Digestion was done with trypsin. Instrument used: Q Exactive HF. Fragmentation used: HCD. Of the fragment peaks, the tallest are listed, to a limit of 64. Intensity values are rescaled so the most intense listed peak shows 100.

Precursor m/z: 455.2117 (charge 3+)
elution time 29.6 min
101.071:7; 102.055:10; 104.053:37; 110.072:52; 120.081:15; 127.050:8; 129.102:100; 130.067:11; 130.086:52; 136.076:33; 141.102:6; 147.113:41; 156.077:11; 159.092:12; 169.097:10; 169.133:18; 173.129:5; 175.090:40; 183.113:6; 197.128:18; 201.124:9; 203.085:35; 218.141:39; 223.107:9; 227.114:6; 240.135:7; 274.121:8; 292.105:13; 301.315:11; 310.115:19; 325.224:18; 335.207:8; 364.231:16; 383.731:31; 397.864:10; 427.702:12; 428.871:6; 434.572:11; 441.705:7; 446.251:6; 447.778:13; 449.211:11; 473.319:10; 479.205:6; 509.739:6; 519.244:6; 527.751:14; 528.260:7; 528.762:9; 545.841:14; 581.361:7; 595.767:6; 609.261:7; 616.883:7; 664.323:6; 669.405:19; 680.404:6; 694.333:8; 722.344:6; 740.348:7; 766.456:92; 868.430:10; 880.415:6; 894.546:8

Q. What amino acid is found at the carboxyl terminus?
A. Lysine (K)

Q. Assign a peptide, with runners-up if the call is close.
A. GDHWTTRCPYK
Assignment confidence: 0.99

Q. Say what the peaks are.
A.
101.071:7 none; 102.055:10 none; 104.053:37 none; 110.072:52 imm H; 120.081:15 none; 127.050:8 none; 129.102:100 y(1)-H2O; 130.067:11 none; 130.086:52 y(1)-NH3; 136.076:33 imm Y; 141.102:6 none; 147.113:41 y(1); 156.077:11 none; 159.092:12 imm W; 169.097:10 none; 169.133:18 none; 173.129:5 none; 175.090:40 none; 183.113:6 none; 197.128:18 none; 201.124:9 none; 203.085:35 none; 218.141:39 none; 223.107:9 none; 227.114:6 none; 240.135:7 none; 274.121:8 none; 292.105:13 b(3)-H2O; 301.315:11 none; 310.115:19 b(3); 325.224:18 none; 335.207:8 none; 364.231:16 none; 383.731:31 none; 397.864:10 y(9) 3+; 427.702:12 b(7) 2+; 428.871:6 none; 434.572:11 none; 441.705:7 none; 446.251:6 none; 447.778:13 none; 449.211:11 precursor-H2O 3+; 473.319:10 none; 479.205:6 b(8) 2+; 509.739:6 none; 519.244:6 y(8)-NH3 2+; 527.751:14 none; 528.260:7 none; 528.762:9 none; 545.841:14 none; 581.361:7 none; 595.767:6 none; 609.261:7 b(10) 2+; 616.883:7 none; 664.323:6 none; 669.405:19 none; 680.404:6 none; 694.333:8 none; 722.344:6 none; 740.348:7 none; 766.456:92 none; 868.430:10 y(7); 880.415:6 none; 894.546:8 none